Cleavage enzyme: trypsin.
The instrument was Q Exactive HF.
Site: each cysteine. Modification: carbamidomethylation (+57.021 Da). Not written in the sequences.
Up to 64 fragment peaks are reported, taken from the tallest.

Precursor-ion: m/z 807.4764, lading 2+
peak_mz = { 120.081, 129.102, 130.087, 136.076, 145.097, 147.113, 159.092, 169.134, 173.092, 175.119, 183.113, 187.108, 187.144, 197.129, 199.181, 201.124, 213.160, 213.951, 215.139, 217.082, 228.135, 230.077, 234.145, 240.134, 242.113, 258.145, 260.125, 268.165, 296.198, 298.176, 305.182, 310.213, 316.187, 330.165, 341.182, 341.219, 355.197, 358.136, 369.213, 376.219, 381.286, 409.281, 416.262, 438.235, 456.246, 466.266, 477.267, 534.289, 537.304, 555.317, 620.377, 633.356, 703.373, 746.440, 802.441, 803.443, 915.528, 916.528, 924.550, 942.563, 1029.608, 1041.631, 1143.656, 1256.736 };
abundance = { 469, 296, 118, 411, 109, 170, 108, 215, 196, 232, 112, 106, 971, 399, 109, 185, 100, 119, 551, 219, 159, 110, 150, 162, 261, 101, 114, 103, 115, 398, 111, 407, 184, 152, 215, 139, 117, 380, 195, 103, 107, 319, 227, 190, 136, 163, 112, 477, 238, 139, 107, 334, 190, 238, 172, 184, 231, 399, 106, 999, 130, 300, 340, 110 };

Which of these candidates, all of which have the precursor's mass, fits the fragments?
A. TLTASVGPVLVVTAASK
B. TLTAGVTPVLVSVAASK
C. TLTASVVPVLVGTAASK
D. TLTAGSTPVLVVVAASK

Best fit: C
Tally of matched b and y ions: 8 for A, 6 for B, 12 for C and 6 for D.

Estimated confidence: 99%
Labelled peaks:
942.563 y10
187.144 a2
215.139 b2
534.289 y6
310.213 internal-PVL
197.129 b2-H2O
298.176 b3-H2O
633.356 y7
409.281 internal-VPVL
1041.631 y11
129.102 y1-H2O
242.113 internal-TAS-H2O
746.440 y8
173.092 internal-TA
369.213 b4-H2O
316.187 b3
147.113 y1
240.134 internal-ASV-H2O
234.145 y2
555.317 b6-H2O
456.246 b5-H2O
130.087 y1-NH3
296.198 internal-VVP
260.125 internal-TAS
477.267 y5
305.182 y3
145.097 internal-TA-CO
924.550 y10-H2O
187.108 internal-SV
376.219 y4
258.145 internal-ASV
213.160 internal-VL